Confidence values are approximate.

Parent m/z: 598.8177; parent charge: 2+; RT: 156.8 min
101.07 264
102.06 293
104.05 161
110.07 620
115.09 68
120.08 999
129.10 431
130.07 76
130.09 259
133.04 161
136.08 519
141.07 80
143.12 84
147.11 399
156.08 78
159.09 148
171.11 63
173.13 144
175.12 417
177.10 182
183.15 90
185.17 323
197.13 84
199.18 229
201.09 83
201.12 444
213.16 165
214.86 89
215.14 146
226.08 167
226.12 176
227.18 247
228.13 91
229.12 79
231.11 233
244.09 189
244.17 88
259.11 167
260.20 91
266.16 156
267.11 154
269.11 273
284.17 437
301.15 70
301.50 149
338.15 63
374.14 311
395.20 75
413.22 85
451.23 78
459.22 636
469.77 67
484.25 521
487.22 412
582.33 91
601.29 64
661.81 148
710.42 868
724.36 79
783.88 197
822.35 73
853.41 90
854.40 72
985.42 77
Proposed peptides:
  [-17.0265]-QFDLLLAEHK (toss-up, 50%)
  [-17.0265]-QFDILLAEHK (toss-up, 50%)
These differ only by I and L, which have the same mass.
Measured neutral mass: 1195.621 Da
Labelled peaks (first sequence): 120.08: F immonium | 710.42: y(6) | 459.22: a(4) | 110.07: H immonium | 484.25: y(4) | 284.17: y(2) | 129.10: y(1)-H2O | 487.22: b(4) | 147.11: y(1) | 374.14: b(3) | 102.06: E immonium | 101.07: Q immonium | 130.09: y(1)-NH3 | 231.11: a(2) | 259.11: b(2) | 266.16: y(2)-H2O | 413.22: y(3) | 451.23: internal LAEH | 395.20: y(3)-H2O | 469.77: y(8)++ | 338.15: internal AEH

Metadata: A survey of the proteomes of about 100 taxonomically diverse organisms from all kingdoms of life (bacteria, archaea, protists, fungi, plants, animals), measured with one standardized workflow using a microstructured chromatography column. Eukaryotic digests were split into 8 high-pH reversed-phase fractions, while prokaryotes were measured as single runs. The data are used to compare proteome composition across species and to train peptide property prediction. Sample conditions: organism: Gallus gallus; fraction: high-pH fraction 7. Proteins were cut into peptides with trypsin. Acquisition: HCD on Q Exactive.